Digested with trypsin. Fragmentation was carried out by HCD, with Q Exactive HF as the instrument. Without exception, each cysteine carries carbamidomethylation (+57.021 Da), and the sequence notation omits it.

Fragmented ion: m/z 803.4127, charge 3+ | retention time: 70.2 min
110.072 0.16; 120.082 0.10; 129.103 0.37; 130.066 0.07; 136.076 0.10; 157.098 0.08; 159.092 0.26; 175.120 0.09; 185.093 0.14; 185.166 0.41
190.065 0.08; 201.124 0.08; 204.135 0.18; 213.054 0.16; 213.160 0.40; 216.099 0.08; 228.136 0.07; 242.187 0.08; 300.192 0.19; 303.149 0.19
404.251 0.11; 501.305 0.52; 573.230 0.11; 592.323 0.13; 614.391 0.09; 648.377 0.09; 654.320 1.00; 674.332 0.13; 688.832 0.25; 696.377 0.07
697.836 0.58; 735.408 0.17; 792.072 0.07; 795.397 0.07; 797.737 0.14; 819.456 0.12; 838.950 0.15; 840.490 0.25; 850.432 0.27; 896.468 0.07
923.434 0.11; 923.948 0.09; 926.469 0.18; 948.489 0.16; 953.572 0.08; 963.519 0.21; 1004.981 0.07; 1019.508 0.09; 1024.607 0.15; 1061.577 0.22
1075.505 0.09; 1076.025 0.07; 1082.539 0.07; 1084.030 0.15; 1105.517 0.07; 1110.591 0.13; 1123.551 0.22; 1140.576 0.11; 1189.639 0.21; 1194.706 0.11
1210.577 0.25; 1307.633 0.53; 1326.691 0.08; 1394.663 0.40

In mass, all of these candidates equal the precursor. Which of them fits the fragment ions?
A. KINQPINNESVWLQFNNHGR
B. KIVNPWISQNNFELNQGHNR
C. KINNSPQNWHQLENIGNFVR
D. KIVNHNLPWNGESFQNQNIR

Answer: C

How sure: 99%
Identified fragments: imm(H) at 110.072; imm(F) at 120.082; imm(W) at 159.092; y1 at 175.120; b2 at 242.187; y5 at 592.323; b11++ at 674.332; b13++ at 795.397; p-NH3+++ at 797.737; y7 at 819.456; b8 at 896.468; y15++ at 926.469; y8 at 948.489; y9 at 1061.577; b9 at 1082.539; y18++ at 1084.030; y19++ at 1140.576; y10 at 1189.639; y11 at 1326.691